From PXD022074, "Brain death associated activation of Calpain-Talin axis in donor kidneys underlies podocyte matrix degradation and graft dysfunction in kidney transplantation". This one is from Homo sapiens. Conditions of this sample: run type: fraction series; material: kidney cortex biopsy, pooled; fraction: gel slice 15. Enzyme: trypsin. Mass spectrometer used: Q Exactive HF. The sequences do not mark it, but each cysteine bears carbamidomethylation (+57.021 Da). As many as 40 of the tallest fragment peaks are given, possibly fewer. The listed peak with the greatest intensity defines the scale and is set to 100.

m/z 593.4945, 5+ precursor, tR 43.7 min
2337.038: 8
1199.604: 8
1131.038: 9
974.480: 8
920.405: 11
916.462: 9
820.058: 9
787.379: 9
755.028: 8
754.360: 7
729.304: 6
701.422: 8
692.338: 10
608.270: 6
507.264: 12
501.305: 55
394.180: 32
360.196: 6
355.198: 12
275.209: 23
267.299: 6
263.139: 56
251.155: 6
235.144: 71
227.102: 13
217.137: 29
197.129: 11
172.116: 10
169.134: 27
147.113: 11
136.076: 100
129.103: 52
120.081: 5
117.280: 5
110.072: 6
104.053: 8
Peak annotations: 136.076 = immonium Y, 235.144 = a2, 263.139 = b2, 501.305 = y4, 129.103 = y1-H2O, 394.180 = b3, 169.134 = internal-PV-CO, 275.209 = y2, 227.102 = internal-PE, 355.198 = internal-PEK, 507.264 = b4, 197.129 = internal-PV, 147.113 = y1, 692.338 = y17^3, 916.462 = y15^2, 787.379 = y20^3, 1131.038 = y19^2, 104.053 = immonium M, 701.422 = y6, 754.360 = y19^3, 251.155 = y4^2, 110.072 = immonium H
Shortlist:
- YVMLPVADQDQCIRHYEGSTVPEKK: strong, 90%
Modifications: only the fixed ones | Calculated monoisotopic mass: 2962.4317 Da | Precursor error: +1.5 ppm | Intensity explained: 81% | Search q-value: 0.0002 | Protein: Haptoglobin (HP, P00738)